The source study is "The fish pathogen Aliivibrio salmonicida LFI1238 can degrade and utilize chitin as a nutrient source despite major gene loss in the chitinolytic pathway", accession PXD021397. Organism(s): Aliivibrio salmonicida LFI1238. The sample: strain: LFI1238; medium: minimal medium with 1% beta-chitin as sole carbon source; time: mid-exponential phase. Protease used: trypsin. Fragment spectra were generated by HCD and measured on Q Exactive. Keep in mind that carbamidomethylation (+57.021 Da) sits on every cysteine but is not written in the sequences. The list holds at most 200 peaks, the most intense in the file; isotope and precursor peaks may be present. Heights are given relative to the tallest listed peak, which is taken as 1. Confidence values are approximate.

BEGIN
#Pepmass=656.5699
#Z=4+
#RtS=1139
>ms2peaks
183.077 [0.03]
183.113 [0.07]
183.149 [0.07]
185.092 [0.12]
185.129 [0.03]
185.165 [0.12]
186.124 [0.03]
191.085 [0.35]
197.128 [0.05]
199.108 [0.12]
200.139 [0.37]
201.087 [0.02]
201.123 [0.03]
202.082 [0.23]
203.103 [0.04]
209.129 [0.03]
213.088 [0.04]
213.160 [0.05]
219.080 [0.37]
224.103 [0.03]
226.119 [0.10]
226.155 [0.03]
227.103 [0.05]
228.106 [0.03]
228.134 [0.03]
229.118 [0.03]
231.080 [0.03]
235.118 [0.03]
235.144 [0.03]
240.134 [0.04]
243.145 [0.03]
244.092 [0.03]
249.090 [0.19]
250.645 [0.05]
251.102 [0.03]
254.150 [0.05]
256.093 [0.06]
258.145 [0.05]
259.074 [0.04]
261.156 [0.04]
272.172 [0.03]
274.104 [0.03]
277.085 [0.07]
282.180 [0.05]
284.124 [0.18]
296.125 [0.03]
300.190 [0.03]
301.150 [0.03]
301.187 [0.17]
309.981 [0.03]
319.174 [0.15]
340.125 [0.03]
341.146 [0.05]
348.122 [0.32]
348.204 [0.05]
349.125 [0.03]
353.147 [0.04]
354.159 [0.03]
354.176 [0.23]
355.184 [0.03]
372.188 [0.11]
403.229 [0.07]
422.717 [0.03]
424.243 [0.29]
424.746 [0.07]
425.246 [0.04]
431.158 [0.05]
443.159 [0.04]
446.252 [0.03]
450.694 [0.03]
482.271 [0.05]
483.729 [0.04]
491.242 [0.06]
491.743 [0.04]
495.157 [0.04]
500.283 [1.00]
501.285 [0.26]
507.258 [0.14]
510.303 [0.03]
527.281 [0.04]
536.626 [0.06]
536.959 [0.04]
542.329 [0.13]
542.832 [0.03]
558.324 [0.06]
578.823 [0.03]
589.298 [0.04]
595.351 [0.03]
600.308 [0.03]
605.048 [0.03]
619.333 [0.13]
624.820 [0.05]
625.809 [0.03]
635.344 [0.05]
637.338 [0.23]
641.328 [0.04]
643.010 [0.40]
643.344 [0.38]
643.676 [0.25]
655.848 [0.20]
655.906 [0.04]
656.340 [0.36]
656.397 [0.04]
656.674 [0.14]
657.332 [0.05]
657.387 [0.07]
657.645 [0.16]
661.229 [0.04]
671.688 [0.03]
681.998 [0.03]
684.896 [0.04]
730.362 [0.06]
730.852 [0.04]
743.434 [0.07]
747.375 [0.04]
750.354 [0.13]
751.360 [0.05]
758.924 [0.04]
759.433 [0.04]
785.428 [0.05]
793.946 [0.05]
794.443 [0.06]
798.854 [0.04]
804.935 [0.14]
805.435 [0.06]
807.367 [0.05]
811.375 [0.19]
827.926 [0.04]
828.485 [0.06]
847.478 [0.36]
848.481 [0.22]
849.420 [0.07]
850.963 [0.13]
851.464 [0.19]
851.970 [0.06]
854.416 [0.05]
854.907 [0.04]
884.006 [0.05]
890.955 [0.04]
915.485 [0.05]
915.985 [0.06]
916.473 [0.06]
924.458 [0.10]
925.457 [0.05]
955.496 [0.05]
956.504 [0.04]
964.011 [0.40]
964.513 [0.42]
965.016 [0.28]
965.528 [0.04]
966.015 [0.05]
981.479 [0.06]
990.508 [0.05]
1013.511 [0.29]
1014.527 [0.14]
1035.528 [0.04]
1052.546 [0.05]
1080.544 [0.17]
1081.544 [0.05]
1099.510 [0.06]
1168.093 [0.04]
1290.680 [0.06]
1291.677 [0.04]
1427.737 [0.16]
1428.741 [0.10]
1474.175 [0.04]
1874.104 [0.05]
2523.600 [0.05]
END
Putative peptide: M[Oxidation]AEM[Oxidation]TTPENADRLQGVPLHPGAQK (0.90)
PTMs: oxidation on M1 and oxidation on M4; Precursor mass error: -1.0 ppm; Explained intensity: 52%; Cleavages seen: 11 of 23; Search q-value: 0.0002; Species: Aliivibrio salmonicida; Order taken from the database: M1-A2, A10-V16, P17-L18, G21-K24
Peaks accounted for: 403.229 = y_4 | 500.283 = y_5 | 250.645 = y_5^2 | 637.338 = y_6 | 319.174 = y_6^2 | 847.478 = y_8 | 424.243 = y_8^2 | 793.946 = y_15^2 | 850.963 = y_16^2 | 915.485 = y_17^2 | 964.011 = y_18^2 | 643.010 = y_18^3 | 219.080 = b_2 | 348.122 = b_3 | 495.157 = b_4 | 258.145 = y_2-NH3 | 785.428 = y_15-NH3^2 | 955.496 = y_18-NH3^2 | 284.124 = b_3-CH4SO | 431.158 = b_4-CH4SO | 191.085 = a_2 | 183.077 = int AE-H2O | 185.092 = int TT-H2O | 197.128 = int VP | 199.108 = int TP | 201.087 = int AE | 203.103 = int TT | 226.119 = int PGA | 227.103 = int PE | 231.080 = int M[Oxidation]T-H2O | 235.118 = int HP | 244.092 = int EN | 249.090 = int M[Oxidation]T | 254.150 = int GVP | 259.074 = int EM[Oxidation]-H2O | 277.085 = int EM[Oxidation] | 341.146 = int PEN | 348.204 = int PLH | 354.176 = int PGAQ | 349.125 = b_3 isotope | 424.746 = y_8^2 isotope | 425.246 = y_8^2 2nd isotope | 501.285 = y_5 isotope | 643.344 = y_18^3 isotope | 643.676 = y_18^3 2nd isotope | 794.443 = y_15^2 isotope | 848.481 = y_8 isotope | 851.464 = y_16^2 isotope | 851.970 = y_16^2 2nd isotope | 915.985 = y_17^2 isotope | 964.513 = y_18^2 isotope | 965.016 = y_18^2 2nd isotope